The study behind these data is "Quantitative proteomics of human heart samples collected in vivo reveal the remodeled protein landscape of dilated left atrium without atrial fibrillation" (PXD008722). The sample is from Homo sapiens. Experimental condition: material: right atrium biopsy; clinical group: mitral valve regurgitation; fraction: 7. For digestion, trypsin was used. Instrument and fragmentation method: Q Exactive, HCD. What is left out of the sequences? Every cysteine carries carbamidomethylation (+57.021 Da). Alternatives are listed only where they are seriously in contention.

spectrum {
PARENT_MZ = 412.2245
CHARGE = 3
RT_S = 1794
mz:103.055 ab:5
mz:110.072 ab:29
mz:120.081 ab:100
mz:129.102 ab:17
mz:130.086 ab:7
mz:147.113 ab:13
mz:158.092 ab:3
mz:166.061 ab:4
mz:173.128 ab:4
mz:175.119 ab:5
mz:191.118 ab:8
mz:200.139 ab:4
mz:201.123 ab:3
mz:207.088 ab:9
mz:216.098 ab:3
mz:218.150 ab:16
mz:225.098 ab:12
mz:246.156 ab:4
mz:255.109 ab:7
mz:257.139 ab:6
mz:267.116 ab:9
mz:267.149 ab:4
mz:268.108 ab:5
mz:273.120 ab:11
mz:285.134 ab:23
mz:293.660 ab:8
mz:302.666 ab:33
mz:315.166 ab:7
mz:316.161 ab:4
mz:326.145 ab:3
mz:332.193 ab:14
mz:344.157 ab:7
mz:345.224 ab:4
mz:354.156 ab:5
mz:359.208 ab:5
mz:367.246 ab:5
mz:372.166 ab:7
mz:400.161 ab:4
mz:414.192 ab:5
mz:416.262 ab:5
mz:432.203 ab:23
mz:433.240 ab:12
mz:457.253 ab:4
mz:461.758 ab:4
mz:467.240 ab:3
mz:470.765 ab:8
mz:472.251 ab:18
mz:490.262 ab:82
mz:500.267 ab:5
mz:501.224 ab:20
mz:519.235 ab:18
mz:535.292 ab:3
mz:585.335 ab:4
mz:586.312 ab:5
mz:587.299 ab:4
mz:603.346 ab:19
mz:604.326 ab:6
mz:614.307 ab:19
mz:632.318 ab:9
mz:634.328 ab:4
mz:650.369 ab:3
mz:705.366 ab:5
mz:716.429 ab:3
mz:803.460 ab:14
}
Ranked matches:
- FFHSLLGTNAK (confident)
Modifications: none
Calculated monoisotopic mass: 1233.6506 Da
Backbone bonds with an ion: 9 of 10
Protein's organism: Homo sapiens
Observed mass: 1233.652 Da
Fragment annotation: imm H 110.072, imm F 120.081, y1-H2O 129.102, y1-NH3 130.086, y1 147.113, y2-H2O 200.139, y2-NH3 201.123, internal HS-H2O 207.088, internal TN 216.098, y2 218.150, internal HS 225.098, internal GTN-H2O 255.109, internal FH-CO 257.139, a2 267.149, internal GTN 273.120, internal FH 285.134, y6-NH3++ 293.660, y3-NH3 315.166, y3 332.193, internal GTNA 344.157, internal FHS-H2O 354.156, internal FHS 372.166, b3-H2O 414.192, b3 432.203, y4 433.240, y9-H2O++ 461.758, y9++ 470.765, y5-H2O 472.251, y5 490.262, b4-H2O 501.224, b4 519.235, y10-H2O++ 535.292, y6-H2O 585.335, y6 603.346, a5 604.326, b5-H2O 614.307, b5 632.318, y7 716.429, y8 803.460